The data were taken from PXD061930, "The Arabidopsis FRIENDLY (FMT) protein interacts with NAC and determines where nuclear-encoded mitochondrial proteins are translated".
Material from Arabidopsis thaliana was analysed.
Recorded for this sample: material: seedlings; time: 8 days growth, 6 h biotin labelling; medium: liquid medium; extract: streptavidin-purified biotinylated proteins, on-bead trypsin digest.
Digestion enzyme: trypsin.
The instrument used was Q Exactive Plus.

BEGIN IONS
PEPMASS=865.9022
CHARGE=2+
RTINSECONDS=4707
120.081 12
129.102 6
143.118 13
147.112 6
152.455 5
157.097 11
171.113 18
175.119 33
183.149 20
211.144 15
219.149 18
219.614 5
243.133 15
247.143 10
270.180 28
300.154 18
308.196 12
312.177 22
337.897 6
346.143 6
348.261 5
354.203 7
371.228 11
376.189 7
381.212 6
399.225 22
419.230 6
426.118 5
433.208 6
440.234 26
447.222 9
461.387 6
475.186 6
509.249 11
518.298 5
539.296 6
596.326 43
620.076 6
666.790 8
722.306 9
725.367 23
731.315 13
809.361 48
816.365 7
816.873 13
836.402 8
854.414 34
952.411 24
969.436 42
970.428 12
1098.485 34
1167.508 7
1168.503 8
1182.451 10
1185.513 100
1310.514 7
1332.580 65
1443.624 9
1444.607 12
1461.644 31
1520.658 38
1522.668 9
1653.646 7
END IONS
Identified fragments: 175.119 [y1 +R], 312.177 [y2 +H], 440.234 [y3 +Q], 539.296 [y4 +V], 596.326 [y5 +G], 725.367 [y6 +E], 854.414 [y7 +E], 969.436 [y8 +D], 1098.485 [y9 +E], 1185.513 [y10 +S], 1332.580 [y11 +F], 666.790 [y11 2+], 1461.644 [y12 +E], 731.315 [y12 2+], 816.365 [y14 2+ +GI], 157.097 [b2 +VG], 270.180 [b3 +I], 399.225 [b4 +E], 836.402 [y7-H2O], 952.411 [y8-NH3], 1167.508 [y10-H2O], 1168.503 [y10-NH3], 1443.624 [y12-H2O], 1444.607 [y12-NH3], 722.306 [y12-H2O 2+], 381.212 [b4-H2O], 129.102 [a2], 371.228 [a4], 143.118 [internal GI-CO], 171.113 [internal GI], 243.133 [internal IE], 300.154 [internal GIE], 447.222 [internal GIEF], 120.081 [immonium F], 816.873 [y14 2+ 13C]
Rank 1: VGIEFSEDEEGVQHR (prob. 0.99)
Chemical formula: C73H111N21O28
Mass error: -0.5 ppm
Share of listed intensity explained: 71%
Bond coverage: 14 of 14
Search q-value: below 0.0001
Precursor neutral mass: 1729.790 Da